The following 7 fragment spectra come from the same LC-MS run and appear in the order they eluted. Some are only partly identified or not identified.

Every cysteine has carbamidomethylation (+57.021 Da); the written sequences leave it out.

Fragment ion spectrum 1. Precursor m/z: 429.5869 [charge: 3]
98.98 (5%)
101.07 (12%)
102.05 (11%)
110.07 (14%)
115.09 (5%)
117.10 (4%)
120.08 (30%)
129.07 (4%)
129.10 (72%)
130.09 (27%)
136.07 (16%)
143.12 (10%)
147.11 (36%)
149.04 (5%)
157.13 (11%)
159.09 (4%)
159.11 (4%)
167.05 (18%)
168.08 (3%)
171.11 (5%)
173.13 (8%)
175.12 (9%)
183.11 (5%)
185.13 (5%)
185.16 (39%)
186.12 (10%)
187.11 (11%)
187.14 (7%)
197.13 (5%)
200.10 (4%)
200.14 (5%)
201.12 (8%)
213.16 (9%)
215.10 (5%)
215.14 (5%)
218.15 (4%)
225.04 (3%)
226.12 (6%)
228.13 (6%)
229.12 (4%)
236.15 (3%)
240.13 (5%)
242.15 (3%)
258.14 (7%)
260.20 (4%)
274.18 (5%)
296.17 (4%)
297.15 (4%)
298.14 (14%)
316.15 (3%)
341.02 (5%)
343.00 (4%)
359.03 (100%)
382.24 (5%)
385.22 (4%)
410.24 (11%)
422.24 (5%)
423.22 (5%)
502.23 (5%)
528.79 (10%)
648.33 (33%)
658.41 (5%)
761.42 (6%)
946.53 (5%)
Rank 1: IVQGKIPQ(deam)FQK
Match probability: 0.50
Not ruled out: IVQGKIPQFQ(deam)K (confidence 0.45)
The doubt is over which residue is modified.
Precursor neutral mass: 1285.739 Da
Fragment assignments, assuming the first:
ion	m/z
imm Q	101.07
imm F	120.08
y1-18	129.10
y1-17	130.09
y1	147.11
a2	185.16
b2	213.16
y2-17	258.14
y3	422.24
int(PQ(deam)FQ)	502.23
y5	648.33
y6	761.42
y8	946.53

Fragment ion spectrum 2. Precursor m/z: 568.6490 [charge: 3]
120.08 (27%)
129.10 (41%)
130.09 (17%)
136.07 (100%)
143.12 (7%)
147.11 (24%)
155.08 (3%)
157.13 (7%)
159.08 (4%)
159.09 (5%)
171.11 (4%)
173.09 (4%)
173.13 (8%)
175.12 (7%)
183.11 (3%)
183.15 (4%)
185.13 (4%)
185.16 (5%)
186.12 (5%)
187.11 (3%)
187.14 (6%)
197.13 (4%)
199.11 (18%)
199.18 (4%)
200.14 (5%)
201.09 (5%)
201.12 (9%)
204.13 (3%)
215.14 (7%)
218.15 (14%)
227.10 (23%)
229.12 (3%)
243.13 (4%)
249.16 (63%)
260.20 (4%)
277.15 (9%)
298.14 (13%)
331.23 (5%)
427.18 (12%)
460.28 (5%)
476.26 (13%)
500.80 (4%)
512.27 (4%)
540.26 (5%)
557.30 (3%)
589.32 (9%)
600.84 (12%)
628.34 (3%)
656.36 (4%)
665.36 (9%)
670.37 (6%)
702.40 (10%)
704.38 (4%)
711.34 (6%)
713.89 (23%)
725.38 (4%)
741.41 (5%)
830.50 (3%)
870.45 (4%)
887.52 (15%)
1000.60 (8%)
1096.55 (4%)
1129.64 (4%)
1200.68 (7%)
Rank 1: YLPEAELGKIEEIAK via the M+1 peak
Match probability: 0.99
Bond coverage: 13 of 14
Precursor neutral mass: 1702.925 Da (M+1 peak)
Residues the ladder does not order: Y1-L2
Fragment assignments:
ion	m/z
y1-18	129.10
y1-17	130.09
imm Y	136.07
int(LG-28)	143.12
y1	147.11
int(IA-28)	157.13
int(LG)	171.11
int(EA-28)	173.09
int(IA)	185.13
int(GK)	186.12
int(PE-28)	199.11
y2-18	200.14
int(EA)	201.09
y2-17	201.12
int(EL-28)	215.14
y2	218.15
int(PE)	227.10
int(EL)	243.13
a2	249.16
b2	277.15
int(PEA)	298.14
y3	331.23
int(PEAE)	427.18
y4	460.28
y13(3+)	476.26
y9(2+)	500.80
int(PEAEL)	540.26
y5	589.32
y11(2+)	600.84
y12-18(2+)	656.36
y12(2+)	665.36
y6	702.40
y13(2+)	713.89
y7	830.50
y8	887.52
y9	1000.60
y10	1129.64
y11	1200.68

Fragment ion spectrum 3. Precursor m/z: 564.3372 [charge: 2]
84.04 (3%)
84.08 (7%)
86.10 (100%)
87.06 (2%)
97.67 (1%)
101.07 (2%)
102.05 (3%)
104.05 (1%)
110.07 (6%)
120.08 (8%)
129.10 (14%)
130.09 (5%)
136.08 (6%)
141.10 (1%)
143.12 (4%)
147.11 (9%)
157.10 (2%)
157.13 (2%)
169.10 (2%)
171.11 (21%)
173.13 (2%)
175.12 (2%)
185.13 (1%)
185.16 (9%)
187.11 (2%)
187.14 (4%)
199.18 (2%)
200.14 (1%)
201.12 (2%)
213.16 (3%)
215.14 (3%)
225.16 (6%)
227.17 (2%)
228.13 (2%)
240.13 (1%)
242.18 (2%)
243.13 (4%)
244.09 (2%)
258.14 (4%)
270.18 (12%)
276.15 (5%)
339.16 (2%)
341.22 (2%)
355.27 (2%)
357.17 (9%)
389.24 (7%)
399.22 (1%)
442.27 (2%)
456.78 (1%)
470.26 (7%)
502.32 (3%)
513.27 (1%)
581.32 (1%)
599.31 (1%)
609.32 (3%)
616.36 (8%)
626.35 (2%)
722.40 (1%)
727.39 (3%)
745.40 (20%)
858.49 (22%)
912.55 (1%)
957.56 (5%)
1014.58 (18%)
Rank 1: none found
Precursor neutral mass: 1126.660 Da

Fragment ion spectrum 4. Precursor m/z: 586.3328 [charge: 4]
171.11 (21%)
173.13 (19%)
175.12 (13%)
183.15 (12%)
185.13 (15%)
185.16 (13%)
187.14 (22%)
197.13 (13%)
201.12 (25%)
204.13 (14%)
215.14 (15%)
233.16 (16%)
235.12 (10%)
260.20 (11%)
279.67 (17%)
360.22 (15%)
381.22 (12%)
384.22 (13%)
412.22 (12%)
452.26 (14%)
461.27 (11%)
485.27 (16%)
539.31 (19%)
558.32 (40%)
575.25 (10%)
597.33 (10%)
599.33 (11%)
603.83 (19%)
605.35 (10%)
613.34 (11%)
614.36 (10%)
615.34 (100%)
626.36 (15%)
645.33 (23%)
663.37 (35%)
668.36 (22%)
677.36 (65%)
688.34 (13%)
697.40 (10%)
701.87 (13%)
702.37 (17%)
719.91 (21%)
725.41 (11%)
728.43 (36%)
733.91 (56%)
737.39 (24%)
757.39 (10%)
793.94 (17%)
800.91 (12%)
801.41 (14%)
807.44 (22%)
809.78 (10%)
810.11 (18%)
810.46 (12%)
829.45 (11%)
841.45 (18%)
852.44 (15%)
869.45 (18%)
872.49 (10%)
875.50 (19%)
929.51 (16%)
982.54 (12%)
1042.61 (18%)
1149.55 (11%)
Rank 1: AGLKDPNRPIGSFIFLGPTGVGK via the M+1 peak
Match probability: 0.90
Bond coverage: 10 of 22
Precursor neutral mass: 2341.302 Da (M+1 peak)
Residues the ladder does not order: A1-D5, P6-S12, G20-V21, G22-K23
Fragment assignments:
ion	m/z
int(GL)	171.11
y2	204.13
y6(2+)	279.67
y4	360.22
int(PTGVG)	412.22
y5	461.27
b5	485.27
y6	558.32
y7-18	597.33
b12(2+)	603.83
y7	615.34
b13-18(2+)	668.36
b13(2+)	677.36
y8	728.43
b14(2+)	733.91
b15(2+)	807.44
y9	875.50
b19-18(2+)	982.54

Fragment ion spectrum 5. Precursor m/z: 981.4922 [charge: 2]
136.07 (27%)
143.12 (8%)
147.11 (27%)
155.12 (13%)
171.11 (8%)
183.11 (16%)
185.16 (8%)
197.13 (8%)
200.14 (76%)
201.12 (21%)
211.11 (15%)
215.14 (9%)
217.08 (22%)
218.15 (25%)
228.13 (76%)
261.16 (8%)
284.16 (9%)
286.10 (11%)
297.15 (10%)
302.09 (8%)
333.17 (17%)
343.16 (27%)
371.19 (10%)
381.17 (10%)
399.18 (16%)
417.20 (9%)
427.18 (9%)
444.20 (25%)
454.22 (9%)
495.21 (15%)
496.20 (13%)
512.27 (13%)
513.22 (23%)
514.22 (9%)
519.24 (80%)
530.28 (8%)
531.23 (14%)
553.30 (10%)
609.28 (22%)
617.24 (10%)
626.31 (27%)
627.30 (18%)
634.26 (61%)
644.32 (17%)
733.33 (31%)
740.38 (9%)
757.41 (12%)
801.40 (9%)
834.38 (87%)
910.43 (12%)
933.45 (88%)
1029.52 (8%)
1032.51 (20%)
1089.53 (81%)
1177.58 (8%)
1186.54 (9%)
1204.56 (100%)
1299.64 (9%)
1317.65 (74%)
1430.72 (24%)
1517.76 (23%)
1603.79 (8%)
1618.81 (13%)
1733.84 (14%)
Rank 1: NLDTSLLDGVVTVDGEDAK via the M+1 peak
Match probability: 0.99
Bond coverage: 16 of 18
Precursor neutral mass: 1960.970 Da (M+1 peak)
Residues the ladder does not order: N1-L2, G15-E16
Fragment assignments:
ion	m/z
y1	147.11
a2	200.14
y2-17	201.12
b2-17	211.11
int(DT)	217.08
y2	218.15
b2	228.13
int(DGE)	302.09
y3	333.17
b3	343.16
int(DGVV)	371.19
int(LDTS)	417.20
b4-17	427.18
b4	444.20
b5-18	513.22
y5	519.24
b5	531.23
y6-17	617.24
b6-18	626.31
b6-17	627.30
y6	634.26
b6	644.32
y7	733.33
b7-17	740.38
b7	757.41
y8	834.38
y9	933.45
y10	1032.51
y11	1089.53
y12-18	1186.54
y12	1204.56
y13-18	1299.64
y13	1317.65
y14	1430.72
y15	1517.76
y16	1618.81
y17	1733.84

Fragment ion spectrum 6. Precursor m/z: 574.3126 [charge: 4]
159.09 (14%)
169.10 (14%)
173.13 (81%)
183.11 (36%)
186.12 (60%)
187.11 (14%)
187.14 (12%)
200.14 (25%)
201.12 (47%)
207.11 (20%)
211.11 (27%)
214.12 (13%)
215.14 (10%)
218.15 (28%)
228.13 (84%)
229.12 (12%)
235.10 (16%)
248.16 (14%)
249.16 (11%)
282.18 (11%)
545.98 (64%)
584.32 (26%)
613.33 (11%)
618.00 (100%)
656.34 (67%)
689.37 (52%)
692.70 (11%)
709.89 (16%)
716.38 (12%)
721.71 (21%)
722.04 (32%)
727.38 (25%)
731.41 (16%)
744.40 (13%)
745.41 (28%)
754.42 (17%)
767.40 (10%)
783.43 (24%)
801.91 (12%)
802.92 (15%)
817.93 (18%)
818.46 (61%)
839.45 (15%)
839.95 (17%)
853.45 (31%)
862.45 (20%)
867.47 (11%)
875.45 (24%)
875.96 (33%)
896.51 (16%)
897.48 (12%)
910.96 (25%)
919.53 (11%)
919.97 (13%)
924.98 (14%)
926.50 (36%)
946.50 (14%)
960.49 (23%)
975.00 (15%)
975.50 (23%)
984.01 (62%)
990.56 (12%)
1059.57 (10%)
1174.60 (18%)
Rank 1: INVDTDGRLAFTAGIREVFAK via the M+1 peak
Match probability: 0.99
Bond coverage: 11 of 20
Precursor neutral mass: 2293.221 Da (M+1 peak)
Residues the ladder does not order: G7-T12, G14-V18
Fragment assignments:
ion	m/z
y3(2+)	183.11
int(NV-28)	186.12
a2	200.14
y2-17	201.12
b2-17	211.11
int(NV)	214.12
y2	218.15
b2	228.13
int(EV)	229.12
y15(3+)	545.98
y16(3+)	584.32
y17(3+)	618.00
y18(3+)	656.34
y19(3+)	689.37
b19(3+)	692.70
b20(3+)	716.38
y20(3+)	727.38
y6-18	731.41
y16-17(2+)	867.47
y8	919.53
y17(2+)	926.50
y18-18(2+)	975.00
y18-17(2+)	975.50
y18(2+)	984.01
y9	990.56

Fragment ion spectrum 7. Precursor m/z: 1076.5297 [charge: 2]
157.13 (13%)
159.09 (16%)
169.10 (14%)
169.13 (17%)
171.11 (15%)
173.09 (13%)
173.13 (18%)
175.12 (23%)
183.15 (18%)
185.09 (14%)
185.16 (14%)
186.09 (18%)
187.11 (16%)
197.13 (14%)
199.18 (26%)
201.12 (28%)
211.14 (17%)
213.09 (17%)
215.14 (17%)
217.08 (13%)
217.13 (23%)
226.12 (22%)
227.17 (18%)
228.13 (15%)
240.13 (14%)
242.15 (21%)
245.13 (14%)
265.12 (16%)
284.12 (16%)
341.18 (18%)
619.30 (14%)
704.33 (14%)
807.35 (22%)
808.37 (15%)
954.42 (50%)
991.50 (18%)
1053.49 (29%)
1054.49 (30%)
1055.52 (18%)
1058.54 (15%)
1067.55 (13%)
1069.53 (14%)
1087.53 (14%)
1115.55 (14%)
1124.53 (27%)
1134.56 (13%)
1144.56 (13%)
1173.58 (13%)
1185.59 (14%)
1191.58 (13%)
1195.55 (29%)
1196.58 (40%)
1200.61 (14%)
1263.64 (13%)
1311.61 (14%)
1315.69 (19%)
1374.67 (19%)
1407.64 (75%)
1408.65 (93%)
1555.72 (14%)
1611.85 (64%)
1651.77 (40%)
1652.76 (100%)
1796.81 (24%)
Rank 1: LLQGSPFPDAAVFGMACAAAR via the M+2 peak
Match probability: 0.95
Bond coverage: 10 of 20
Precursor neutral mass: 2151.045 Da (M+2 peak)
Residues the ladder does not order: Q3-S5, P6-F7, P8-D9, G14-M15, A16-A20
Fragment assignments:
ion	m/z
y1	175.12
a2	199.18
b2	227.17
int(AAV)	242.15
int(PDA)	284.12
y6	619.30
y14(2+)	704.33
y8	807.35
y9	954.42
y10	1053.49
y10 iso1	1054.49
y11	1124.53
y12	1195.55
y14	1407.64
y14 iso1	1408.65
y16	1651.77
y16 iso1	1652.76

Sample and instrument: The enzyme used for digestion was trypsin. Instrument = Q Exactive Plus; fragmentation = HCD.